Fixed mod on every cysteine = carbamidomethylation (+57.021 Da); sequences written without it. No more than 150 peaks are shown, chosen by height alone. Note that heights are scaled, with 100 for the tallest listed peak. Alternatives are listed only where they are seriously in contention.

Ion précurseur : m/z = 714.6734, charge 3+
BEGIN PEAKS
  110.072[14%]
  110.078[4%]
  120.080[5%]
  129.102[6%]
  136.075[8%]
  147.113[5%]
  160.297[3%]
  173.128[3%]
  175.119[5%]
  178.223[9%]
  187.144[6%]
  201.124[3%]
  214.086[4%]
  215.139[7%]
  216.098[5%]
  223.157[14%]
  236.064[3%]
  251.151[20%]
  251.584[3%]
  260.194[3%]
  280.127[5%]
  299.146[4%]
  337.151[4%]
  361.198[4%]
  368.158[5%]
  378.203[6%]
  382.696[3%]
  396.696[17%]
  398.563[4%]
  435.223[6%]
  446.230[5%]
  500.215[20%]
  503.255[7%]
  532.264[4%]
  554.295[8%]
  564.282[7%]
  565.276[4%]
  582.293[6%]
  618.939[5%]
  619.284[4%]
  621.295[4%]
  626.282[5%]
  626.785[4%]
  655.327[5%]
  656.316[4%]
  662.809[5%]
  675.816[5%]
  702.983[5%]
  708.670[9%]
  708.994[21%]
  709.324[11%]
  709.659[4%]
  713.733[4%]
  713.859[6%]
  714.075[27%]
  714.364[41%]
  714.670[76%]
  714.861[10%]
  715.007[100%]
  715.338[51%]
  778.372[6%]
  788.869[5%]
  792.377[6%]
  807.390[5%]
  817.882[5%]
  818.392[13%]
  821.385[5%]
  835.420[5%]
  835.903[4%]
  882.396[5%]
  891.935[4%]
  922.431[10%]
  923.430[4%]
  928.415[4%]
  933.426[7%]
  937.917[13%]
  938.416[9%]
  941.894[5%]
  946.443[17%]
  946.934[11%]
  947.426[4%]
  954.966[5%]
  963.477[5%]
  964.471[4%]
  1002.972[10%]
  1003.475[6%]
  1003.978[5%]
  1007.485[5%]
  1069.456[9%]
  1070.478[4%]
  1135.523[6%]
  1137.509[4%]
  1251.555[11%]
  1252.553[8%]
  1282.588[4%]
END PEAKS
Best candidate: HLQEFHVNGFDHNFCLK
Est. probability: 99%
Close rivals: none
PTMs: only the fixed ones
Theoretical neutral mass: 2140.9901 Da
Error: +3.8 ppm
Bonds covered: 12 of 16
Residues the ladder does not order: G9-F10, H12-C15
Assignments:
110.072: imm(H)
120.080: imm(F)
129.102: y1-H2O
147.113: y1
223.157: a2
251.151: b2
260.194: y2
361.198: b3-H2O
396.696: b6 2+
446.230: b7 2+
503.255: b8 2+
626.282: y10 2+
626.785: y10 2+ isotope
655.327: b5
662.809: b11 2+
675.816: y11 2+
708.670: prec-H2O 3+
708.994: prec-NH3 3+
709.324: prec-NH3 3+ isotope
709.659: prec-NH3 3+ 2nd isotope
714.670: prec 3+
715.007: prec 3+ isotope
715.338: prec 3+ 2nd isotope
792.377: b6
817.882: y13 2+
818.392: y6
882.396: y14 2+
933.426: y7
937.917: y15-NH3 2+
938.416: y15-NH3 2+ isotope
941.894: b15 2+
946.443: y15 2+
1002.972: y16 2+
1003.475: y16 2+ isotope
1003.978: y16 2+ 2nd isotope
1137.509: y9
1251.555: y10
1252.553: y10 isotope

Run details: enzyme=trypsin. Precursors were fragmented using HCD; instrument: Orbitrap Fusion Lumos.